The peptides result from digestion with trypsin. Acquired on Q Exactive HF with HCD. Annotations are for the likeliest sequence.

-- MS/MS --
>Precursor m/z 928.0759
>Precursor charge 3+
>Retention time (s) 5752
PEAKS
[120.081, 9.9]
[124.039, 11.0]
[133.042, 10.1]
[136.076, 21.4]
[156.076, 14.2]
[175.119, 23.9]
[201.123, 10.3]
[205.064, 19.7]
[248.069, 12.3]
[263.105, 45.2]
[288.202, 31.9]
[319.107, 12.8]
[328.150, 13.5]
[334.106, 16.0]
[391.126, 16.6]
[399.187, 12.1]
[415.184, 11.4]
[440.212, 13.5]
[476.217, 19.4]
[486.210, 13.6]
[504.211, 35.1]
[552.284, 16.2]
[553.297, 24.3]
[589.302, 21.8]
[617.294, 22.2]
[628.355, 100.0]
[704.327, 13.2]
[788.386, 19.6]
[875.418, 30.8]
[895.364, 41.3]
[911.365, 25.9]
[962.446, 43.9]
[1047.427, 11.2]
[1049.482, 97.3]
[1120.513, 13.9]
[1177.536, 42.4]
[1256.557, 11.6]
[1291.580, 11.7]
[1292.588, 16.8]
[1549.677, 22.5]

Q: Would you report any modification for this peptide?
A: Yes, the peptide bears oxidation on M2 and carbamidomethylation on C22.

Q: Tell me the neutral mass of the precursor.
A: 2781.206 Da, which is the difference m/z − 1.00728 multiplied by 3.

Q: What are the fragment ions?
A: 175.119 (y1), 288.202 (y2), 628.355 (y5), 788.386 (y6), 875.418 (y7), 962.446 (y8), 1049.482 (y9), 1120.513 (y10), 1177.536 (y11), 1291.580 (y12), 1549.677 (y15), 205.064 (b2), 334.106 (b3), 391.126 (b4), 504.211 (b5), 617.294 (b6), 704.327 (b7), 440.212 (b5-CH4SO), 553.297 (b6-CH4SO), 476.217 (a5), 589.302 (a6), 201.123 (int(IS)), 248.069 (int(SC[+57.0215])), 328.150 (int(PTE)), 399.187 (int(PTEA)), 415.184 (int(SPTE)), 133.042 (imm C(cam)), 1292.588 (y12 M+1)

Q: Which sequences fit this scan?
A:
1. GM[+15.9949]EGLISPTEAMGNSNGASSSC[+57.0215]PGWLR (prob. 99%)

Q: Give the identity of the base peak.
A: The ion at m/z 628.355 is y5, corresponding to the last 5 residues (PGWLR), charge 1+.